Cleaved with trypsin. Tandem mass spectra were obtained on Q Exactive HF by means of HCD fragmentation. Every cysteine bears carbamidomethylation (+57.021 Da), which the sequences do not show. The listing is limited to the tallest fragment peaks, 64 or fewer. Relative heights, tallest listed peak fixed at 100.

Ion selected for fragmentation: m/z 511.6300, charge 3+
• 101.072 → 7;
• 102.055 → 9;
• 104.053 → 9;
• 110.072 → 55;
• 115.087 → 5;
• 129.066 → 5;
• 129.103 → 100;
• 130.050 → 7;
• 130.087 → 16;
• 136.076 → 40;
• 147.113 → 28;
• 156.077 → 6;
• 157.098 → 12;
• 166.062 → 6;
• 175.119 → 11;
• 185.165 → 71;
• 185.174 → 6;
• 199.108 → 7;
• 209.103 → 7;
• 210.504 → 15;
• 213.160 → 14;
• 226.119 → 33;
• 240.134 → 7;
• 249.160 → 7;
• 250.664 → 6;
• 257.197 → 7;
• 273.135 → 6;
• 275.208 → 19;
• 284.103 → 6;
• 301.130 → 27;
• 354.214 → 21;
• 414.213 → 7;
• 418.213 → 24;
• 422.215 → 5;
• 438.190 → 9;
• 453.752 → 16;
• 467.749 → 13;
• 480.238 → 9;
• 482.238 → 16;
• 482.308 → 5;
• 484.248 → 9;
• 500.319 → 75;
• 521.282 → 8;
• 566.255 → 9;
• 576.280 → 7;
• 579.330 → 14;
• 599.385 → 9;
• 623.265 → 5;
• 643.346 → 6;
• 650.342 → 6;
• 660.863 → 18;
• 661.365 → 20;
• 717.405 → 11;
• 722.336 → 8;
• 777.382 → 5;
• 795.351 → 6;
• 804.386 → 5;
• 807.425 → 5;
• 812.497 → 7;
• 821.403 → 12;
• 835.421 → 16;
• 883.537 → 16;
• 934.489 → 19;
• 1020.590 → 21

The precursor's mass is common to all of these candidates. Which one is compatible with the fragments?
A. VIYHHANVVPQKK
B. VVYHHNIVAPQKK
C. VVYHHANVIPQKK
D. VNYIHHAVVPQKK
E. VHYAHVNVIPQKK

A, which is VIYHHANVVPQKK.

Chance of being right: 99%
Annotation:
ion	m/z
Imm-Q	101.072
Imm-H	110.072
y1-H2O	129.103
y1-NH3	130.087
Imm-Y	136.076
y1	147.113
a2	185.165
HA internal	209.103
b2	213.160
PQ internal	226.119
y4^2+	250.664
y2-H2O	257.197
YH-CO internal	273.135
y2	275.208
YH internal	301.130
PQK internal	354.214
IYH internal	414.213
b7^2+	418.213
HANV internal	422.215
YHH internal	438.190
b8^2+	467.749
y4-H2O	482.308
y4	500.319
y10^2+	579.330
y5	599.385
b5	650.342
y11^2+	660.863
y11^2+ isotope	661.365
y12^2+	717.405
a7	807.425
y7	812.497
b7	835.421
y8	883.537
b8	934.489
y9	1020.590